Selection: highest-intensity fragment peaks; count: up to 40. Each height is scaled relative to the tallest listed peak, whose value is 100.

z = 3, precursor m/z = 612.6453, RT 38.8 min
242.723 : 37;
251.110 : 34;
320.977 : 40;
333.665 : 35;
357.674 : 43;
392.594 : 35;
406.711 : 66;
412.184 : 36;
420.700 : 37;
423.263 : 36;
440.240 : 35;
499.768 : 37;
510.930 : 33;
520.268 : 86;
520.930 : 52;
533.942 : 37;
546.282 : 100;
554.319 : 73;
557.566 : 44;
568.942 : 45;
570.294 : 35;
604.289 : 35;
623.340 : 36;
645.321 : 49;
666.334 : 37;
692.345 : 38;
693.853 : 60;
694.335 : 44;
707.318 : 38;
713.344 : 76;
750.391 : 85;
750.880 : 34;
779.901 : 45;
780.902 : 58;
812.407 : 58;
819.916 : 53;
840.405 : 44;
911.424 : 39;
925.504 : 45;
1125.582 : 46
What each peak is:
- 406.71: y6++
- 412.18: b7-NH3++
- 420.70: b7++
- 693.85: y11++
- 694.34: b6-NH3+
- 713.34: y5+
- 750.39: y12++
- 812.41: y6+
- 840.41: b7+
- 911.42: b8+
- 925.50: y7+
- 1125.58: y9+
Leading candidate: AAH(+57.02)IFNEALVC(+57.02)HQIR
Confidence in the match: 0.50
Close rivals: (+57.02)-AAHIFNEALVC(+57.02)HQIR, 0.25
Observed mass: 1834.914 Da

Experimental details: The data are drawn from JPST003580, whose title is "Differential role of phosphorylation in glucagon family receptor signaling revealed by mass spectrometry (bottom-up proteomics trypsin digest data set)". This one is from Homo sapiens. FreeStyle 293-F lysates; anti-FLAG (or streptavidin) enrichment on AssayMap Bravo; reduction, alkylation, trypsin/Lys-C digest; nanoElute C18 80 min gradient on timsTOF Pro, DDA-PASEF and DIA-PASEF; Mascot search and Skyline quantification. Proteolysis: trypsin.